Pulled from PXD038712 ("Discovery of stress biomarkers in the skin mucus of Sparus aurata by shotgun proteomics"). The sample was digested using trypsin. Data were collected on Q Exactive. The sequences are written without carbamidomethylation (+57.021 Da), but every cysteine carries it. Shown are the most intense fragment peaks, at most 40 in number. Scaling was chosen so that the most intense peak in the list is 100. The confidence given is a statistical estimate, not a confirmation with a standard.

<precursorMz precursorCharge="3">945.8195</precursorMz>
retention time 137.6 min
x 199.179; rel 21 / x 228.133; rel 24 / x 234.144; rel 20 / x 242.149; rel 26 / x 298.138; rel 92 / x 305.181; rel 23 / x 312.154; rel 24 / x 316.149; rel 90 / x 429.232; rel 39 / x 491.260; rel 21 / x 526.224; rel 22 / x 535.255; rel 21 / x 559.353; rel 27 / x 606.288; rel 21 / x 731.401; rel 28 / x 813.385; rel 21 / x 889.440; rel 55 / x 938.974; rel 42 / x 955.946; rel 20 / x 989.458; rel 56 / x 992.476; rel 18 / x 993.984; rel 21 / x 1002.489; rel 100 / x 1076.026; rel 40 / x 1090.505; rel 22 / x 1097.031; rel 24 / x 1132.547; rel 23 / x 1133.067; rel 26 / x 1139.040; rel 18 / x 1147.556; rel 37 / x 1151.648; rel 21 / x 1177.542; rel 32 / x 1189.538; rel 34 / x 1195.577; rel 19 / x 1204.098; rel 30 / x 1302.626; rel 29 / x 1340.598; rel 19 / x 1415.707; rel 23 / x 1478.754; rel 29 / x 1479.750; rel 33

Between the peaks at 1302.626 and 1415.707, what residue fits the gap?
That is a gap of 113.081, so it matches leucine or isoleucine (L/I) (residue mass 113.084).

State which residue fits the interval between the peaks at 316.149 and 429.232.
They sit 113.083 apart, and that matches leucine or isoleucine (L/I) (residue mass 113.084).

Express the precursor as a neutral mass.
2834.437 Da, calculated as (m/z − 1.00728) × 3.

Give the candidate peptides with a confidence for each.
DSIILTNSDPNLHLLGENPSVDWASK - fairly high

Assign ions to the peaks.
234.14  y2
305.18  y3
491.26  y4
606.29  y5
889.44  y8
1189.54  y11
1302.63  y12
1415.71  y13
938.97  y17²⁺
1097.03  y20²⁺
1147.56  y21²⁺
1204.10  y22²⁺
316.15  b3
429.23  b4
1139.04  y21-NH3²⁺
1195.58  y22-NH3²⁺
298.14  b3-H2O
228.13  int NL

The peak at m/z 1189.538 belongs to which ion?
m/z 1189.538 is y11: the last 11 residues (GENPSVDWASK), charge 1+.

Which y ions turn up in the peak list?
y2, y3, y4, y5, y8, y11, y12, y13, y17, y20, y21 and y22.